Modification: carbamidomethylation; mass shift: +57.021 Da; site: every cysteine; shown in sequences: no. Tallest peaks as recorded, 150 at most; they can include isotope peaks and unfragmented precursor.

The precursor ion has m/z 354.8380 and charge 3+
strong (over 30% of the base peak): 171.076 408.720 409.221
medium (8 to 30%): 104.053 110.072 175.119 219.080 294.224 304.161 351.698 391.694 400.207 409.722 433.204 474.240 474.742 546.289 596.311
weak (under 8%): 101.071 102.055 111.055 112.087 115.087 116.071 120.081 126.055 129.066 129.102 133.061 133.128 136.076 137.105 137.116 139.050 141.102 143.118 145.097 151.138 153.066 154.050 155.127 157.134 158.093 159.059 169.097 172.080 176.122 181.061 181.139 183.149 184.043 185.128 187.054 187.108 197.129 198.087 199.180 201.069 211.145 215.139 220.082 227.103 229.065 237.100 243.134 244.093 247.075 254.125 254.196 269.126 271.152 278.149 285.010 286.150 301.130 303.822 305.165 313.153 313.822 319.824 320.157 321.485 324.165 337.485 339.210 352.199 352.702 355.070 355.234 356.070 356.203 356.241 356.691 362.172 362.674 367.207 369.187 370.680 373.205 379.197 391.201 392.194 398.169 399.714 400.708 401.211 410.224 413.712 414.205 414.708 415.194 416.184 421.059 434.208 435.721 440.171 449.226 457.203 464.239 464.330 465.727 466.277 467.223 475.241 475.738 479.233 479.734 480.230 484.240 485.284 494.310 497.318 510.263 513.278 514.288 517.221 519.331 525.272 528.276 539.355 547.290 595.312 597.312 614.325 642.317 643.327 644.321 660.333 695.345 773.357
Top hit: DMNRLEER
Confidence: secure, 99%
Mods: none
Formula: C41H71N15O16S
Backbone bonds with an ion: 7 of 7
Observed mass: 1061.492 Da
Residues whose order the peaks leave open: none
What each peak is: imm(E) = 102.055, imm(M) = 104.053, imm(R-NH3) = 112.087, y1-NH3 = 158.093, y1 = 175.119, y1 iso1 = 176.122, internal LE-CO = 215.139, a2 = 219.080, a2 iso1 = 220.082, b2-H2O = 229.065, internal LE = 243.134, b2 = 247.075, internal NR = 271.152, y2-H2O = 286.150, y2 = 304.161, y2 iso1 = 305.165, y5^2+ = 351.698, y5^2+ iso1 = 352.199, y5^2+ iso2 = 352.702, y6-H2O^2+ = 399.714, y6-NH3^2+ = 400.207, y6-NH3^2+ iso1 = 400.708, y6-NH3^2+ iso2 = 401.211, y6^2+ = 408.720, y6^2+ iso1 = 409.221, y6^2+ iso2 = 409.722, y6^2+ iso3 = 410.224, y3-H2O = 415.194, y3 = 433.204, y3 iso1 = 434.208, y7-NH3^2+ = 465.727, y7^2+ = 474.240, y7^2+ iso1 = 474.742, y7^2+ iso2 = 475.241, y7^2+ iso3 = 475.738, internal NRLE = 513.278, b4 = 517.221, y4-H2O = 528.276, y4 = 546.289, y4 iso1 = 547.290

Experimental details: In terms of species, the sample is from Homo sapiens. Recorded for this sample: extract: whole proteome; method: triplex SILAC (light/medium/heavy), basic reversed-phase fractionation, Q Exactive; silac mix: light DMSO, medium lenalidomide 1 uM, heavy lenalidomide 10 uM; fraction: 06. Enzymatic digestion was performed using trypsin. Tandem mass spectra were obtained by HCD.